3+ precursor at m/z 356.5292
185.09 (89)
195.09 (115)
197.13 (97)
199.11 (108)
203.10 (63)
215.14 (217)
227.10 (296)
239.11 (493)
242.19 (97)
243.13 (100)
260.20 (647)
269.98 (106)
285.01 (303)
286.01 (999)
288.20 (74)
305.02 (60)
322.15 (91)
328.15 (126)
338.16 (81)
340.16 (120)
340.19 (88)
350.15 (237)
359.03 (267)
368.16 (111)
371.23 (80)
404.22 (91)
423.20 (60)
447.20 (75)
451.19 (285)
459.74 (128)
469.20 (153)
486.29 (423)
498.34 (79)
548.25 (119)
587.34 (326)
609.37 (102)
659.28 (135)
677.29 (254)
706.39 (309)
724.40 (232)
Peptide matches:
- LETHTPEIK - confident
Modifications: none | Monoisotopic mass: 1066.5659 Da | Mass error: -0.1 ppm | Cleavages seen: 5 of 8 | Species: Saccharomyces cerevisiae | Precursor neutral mass: 1066.566 Da
Explained peaks: a2 (215.14); y2-H2O (242.19); b2 (243.13); y2 (260.20); int. THT-H2O (322.15); int. TPE (328.15); int. THT (340.16); int. PEI (340.19); int. ETH-H2O (350.15); int. ETH (368.16); y3-H2O (371.23); y7-H2O++ (404.22); int. ETHT (469.20); y4 (486.29); y5 (587.34); y6-H2O (706.39); y6 (724.40)

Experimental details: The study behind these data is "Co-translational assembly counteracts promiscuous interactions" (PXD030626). The sample was prepared from Saccharomyces cerevisiae. Conditions of this sample: material: affinity pull-down eluate. Enzymatic digestion was performed using trypsin. Instrument | Orbitrap Fusion Lumos. Note that fragments of known charge are reported as if singly charged.